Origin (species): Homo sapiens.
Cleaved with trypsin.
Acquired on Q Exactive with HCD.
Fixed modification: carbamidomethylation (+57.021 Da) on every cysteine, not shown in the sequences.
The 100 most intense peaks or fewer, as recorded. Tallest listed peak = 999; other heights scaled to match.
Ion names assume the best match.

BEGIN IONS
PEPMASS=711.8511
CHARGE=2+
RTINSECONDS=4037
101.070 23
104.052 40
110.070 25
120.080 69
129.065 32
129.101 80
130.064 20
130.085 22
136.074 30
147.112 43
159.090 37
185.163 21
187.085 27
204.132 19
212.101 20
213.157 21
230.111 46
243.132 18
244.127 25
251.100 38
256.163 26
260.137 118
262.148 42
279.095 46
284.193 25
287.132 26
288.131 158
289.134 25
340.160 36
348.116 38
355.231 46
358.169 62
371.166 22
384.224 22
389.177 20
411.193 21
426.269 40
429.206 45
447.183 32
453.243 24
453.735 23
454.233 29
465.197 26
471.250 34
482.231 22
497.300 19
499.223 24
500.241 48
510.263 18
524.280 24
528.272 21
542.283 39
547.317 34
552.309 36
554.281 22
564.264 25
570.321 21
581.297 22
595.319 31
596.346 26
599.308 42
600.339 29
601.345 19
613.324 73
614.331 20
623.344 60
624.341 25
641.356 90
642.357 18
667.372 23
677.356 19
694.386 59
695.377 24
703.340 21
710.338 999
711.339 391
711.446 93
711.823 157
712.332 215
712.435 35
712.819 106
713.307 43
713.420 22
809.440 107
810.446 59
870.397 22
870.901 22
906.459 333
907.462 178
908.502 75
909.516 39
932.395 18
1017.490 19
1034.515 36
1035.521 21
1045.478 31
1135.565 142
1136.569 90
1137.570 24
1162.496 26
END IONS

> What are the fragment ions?
mz,ion
547.317,y5
906.459,y8
453.735,y8^2
1034.515,y9
1135.565,y10
288.131,b2
389.177,b3
1017.490,y9-17
371.166,b3-18
499.223,b4-18
260.137,a2
703.340,prec-17^2
101.070,imm Q
120.080,imm F
159.090,imm W
289.134,b2 13C
907.462,y8 13C
1035.521,y9 13C
1136.569,y10 13C
1137.570,y10 13C2

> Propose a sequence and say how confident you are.
TWTQPFDLASTR
Match confidence: confident

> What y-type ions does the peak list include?
y5, y8, y9 and y10.

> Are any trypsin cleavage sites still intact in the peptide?
No, none.

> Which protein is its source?
Corticosteroid-binding globulin (SERPINA6, P08185), residues 206 to 217.

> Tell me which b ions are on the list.
b2 and b3.